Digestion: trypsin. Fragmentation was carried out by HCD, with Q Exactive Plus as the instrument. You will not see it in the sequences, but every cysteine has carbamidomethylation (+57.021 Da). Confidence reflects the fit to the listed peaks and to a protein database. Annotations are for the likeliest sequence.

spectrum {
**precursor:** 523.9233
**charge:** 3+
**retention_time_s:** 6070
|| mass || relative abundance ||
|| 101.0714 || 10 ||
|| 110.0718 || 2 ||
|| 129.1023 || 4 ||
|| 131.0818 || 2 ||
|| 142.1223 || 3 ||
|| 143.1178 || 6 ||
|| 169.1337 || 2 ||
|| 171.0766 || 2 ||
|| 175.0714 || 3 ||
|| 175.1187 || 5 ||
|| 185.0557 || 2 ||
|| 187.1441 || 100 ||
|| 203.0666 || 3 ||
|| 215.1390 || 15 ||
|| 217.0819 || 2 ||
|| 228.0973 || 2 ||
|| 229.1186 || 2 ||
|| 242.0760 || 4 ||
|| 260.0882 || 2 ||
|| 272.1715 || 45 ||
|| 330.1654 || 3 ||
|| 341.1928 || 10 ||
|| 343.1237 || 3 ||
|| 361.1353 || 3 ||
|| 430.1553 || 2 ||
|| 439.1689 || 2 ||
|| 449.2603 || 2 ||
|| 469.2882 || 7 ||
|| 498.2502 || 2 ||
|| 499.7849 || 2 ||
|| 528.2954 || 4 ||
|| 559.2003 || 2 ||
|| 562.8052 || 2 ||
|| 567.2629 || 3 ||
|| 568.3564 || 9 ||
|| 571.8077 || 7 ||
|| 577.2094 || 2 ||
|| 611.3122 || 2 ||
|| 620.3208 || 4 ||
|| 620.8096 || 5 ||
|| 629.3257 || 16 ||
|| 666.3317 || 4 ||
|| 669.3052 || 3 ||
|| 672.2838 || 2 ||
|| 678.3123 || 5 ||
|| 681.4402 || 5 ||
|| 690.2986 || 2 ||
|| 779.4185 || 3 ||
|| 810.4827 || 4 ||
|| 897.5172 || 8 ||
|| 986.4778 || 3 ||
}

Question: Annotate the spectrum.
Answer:
y1: 175.12
y2: 272.17
y3: 439.17
y4: 567.26
y5: 666.33
y6: 779.42
y8 2+: 498.25
y12 2+: 678.31
b2: 215.14
b3: 330.17
y3-H3PO4: 341.19
y4-H3PO4: 469.29
y5-H3PO4: 568.36
y6-H3PO4: 681.44
y7-H3PO4: 810.48
y8-H3PO4: 897.52
y8-H3PO4 2+: 449.26
y9-H3PO4 2+: 499.78
y10-H3PO4 2+: 528.30
y11-H3PO4 2+: 571.81
y12-H3PO4 2+: 629.33
y12-H2O 2+: 669.31
a2: 187.14
internal DS-CO: 175.07
internal DS-H2O: 185.06
internal DS: 203.07
internal SE: 217.08
internal LD: 229.12
internal DSG-H2O: 242.08
internal DSG: 260.09
internal DSGT: 361.14

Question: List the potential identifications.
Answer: TLDSGTSEIVKS(+79.97)PR (confidence 0.99)